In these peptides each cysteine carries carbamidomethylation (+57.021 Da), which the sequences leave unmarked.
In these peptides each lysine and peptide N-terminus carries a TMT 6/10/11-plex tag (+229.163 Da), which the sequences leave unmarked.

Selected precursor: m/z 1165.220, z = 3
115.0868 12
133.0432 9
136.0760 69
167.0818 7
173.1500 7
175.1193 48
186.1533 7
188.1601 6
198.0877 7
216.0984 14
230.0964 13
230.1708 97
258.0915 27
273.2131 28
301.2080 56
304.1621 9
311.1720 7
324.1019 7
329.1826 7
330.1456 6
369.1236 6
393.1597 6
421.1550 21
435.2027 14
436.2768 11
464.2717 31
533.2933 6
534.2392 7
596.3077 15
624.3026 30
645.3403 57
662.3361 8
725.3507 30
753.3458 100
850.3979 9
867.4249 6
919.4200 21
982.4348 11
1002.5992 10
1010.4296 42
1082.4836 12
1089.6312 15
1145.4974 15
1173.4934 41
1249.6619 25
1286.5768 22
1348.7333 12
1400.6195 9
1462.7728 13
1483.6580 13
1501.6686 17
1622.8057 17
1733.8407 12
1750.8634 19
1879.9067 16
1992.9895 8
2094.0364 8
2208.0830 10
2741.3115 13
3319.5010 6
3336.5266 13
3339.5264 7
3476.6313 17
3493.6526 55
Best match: AYCEPCYINTLEQCNVCSKPIMER
Match confidence: confident
Mods: only the fixed ones
Chemical formula: C142[13C]8H239N37[15N]2O46S5
Share of listed intensity explained: 89%
Bond coverage: 22 of 23
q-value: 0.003
Protein: Lipoma-preferred partner (LPP, Q93052)
Protein positions: 463-486
Taxon: Homo sapiens
Measured neutral mass: 3492.638 Da
Residues whose order the peaks leave open: P20-I21
Peak assignments: 175.1193 y1 +R, 304.1621 y2 +E, 435.2027 y3 +M, 645.3403 y5 +PI, 1002.5992 y6 +K, 1089.6312 y7 +S, 1249.6619 y8 +C, 1348.7333 y9 +V, 1462.7728 y10 +N, 1622.8057 y11 +C, 1750.8634 y12 +Q, 1879.9067 y13 +E, 1992.9895 y14 +L, 2094.0364 y15 +T, 2208.0830 y16 +N, 2741.3115 y20, 301.2080 b1 +A, 464.2717 b2 +Y, 624.3026 b3 +C, 753.3458 b4 +E, 850.3979 b5 +P, 1010.4296 b6 +C, 1173.4934 b7 +Y, 1286.5768 b8 +I, 1400.6195 b9 +N, 1501.6686 b10 +T, 1733.8407 y12-NH3, 867.4249 y12-NH3^2+, 1483.6580 b10-H2O, 273.2131 a1, 436.2768 a2, 596.3077 a3, 725.3507 a4, 982.4348 a6, 1145.4974 a7, 3493.6526 precursor, 198.0877 internal NT-H2O, 216.0984 internal NT, 230.0964 internal PC-CO, 258.0915 internal PC, 311.1720 internal INT-H2O, 324.1019 internal YC, 329.1826 internal INT, 421.1550 internal PCY, 534.2392 internal PCYI, 133.0432 Imm-C(cam), 136.0760 Imm-Y, 230.1708 intact tag

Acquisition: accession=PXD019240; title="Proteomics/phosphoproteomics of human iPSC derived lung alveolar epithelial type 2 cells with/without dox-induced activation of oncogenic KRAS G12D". Sample source (organism): Homo sapiens. The sample: strain: iPSC line with NKX2-1 GFP and SFTPC tdTomato reporters; material: iPSC-derived alveolar epithelial type 2 cells; genotype: doxycycline-inducible KRAS G12D in AAVS1; extract: whole proteome; tmt mix: doxycycline vs vehicle. Proteolysis was carried out with trypsin. Analysis was carried out on Q Exactive HF-X. Multiply charged fragments may be listed at their singly charged m/z, since the data were charge-deconvoluted.